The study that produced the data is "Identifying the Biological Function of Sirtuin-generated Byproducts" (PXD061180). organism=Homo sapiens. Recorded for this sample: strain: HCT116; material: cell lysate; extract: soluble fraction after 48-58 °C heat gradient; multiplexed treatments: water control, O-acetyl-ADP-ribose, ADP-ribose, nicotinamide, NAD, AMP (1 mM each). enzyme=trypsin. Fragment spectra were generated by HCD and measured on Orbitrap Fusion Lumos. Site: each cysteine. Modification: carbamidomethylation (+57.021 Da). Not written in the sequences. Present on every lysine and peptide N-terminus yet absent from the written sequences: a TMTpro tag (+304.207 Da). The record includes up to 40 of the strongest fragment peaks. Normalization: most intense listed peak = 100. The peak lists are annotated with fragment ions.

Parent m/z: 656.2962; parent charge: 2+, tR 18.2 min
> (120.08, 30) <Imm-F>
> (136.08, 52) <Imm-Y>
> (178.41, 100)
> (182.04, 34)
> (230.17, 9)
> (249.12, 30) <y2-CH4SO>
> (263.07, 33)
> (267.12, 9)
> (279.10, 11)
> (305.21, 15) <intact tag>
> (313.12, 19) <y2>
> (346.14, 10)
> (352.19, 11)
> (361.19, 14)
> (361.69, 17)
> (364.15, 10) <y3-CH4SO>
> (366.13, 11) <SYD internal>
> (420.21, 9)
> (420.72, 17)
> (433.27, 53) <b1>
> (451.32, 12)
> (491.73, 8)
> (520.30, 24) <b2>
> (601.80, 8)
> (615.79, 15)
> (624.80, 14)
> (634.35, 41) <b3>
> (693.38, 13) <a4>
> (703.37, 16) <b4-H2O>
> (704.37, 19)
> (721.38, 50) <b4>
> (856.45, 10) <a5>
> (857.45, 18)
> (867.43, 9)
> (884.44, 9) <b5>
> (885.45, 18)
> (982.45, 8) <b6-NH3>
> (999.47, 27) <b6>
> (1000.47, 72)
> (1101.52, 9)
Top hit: QSNSYDM(ox)F (prob. 99%)
Theoretical neutral mass: 1310.5774 Da; Explained intensity: 47%; Bonds covered: 6 of 7; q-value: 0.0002; Source protein: Aspartate--tRNA ligase, cytoplasmic (DARS1, P14868); Protein positions: 412-419; Measured neutral mass: 1310.578 Da; Termini: one end was not made by the enzyme; Residues the ladder does not order: M7-F8